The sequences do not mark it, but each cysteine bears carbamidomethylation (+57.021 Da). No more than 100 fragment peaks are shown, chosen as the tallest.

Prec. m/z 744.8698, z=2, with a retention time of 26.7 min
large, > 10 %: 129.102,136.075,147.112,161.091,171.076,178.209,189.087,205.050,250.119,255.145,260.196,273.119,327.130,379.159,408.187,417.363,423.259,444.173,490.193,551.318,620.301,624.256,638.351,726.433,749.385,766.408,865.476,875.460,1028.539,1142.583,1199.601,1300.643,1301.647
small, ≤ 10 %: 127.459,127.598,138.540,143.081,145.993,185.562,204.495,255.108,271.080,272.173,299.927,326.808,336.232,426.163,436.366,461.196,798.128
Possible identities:
1. TSTGNYVQSQYIK (prob. 99%)
Modifications: none
Monoisotopic mass: 1487.7256 Da
Mass error: -0.4 ppm
Share of listed intensity explained: 73%
Protein match: Endonuclease/exonuclease/phosphatase (Fjoh_0074, A5FNW0)
Protein positions: 574-586
Species: Flavobacterium johnsoniae
Residues whose order the peaks leave open: T1-S2
Peaks accounted for:
m/z 129.102: y_1-H2O
m/z 136.075: immonium Y
m/z 147.112: y_1
m/z 161.091: a_2
m/z 171.076: b_2-H2O
m/z 189.087: b_2
m/z 255.108: int TGN-H2O
m/z 260.196: y_2
m/z 273.119: int TGN
m/z 379.159: int SQY
m/z 423.259: y_3
m/z 444.173: b_5-NH3
m/z 461.196: b_5
m/z 551.318: y_4
m/z 624.256: b_6
m/z 638.351: y_5
m/z 749.385: y_6-NH3
m/z 766.408: y_6
m/z 865.476: y_7
m/z 1028.539: y_8
m/z 1142.583: y_9
m/z 1199.601: y_10
m/z 1300.643: y_11
m/z 1301.647: y_11 isotope

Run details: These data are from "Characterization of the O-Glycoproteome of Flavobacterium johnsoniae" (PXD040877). The sample under study is from Flavobacterium johnsoniae UW101. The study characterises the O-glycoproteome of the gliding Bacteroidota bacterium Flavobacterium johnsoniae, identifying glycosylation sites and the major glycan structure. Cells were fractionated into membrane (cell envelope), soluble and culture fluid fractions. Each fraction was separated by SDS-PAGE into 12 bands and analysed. Sample conditions: strain: UW101; extract: SDS-PAGE gel bands, trypsin digest. The protease used was trypsin. The data come from Orbitrap Fusion Lumos.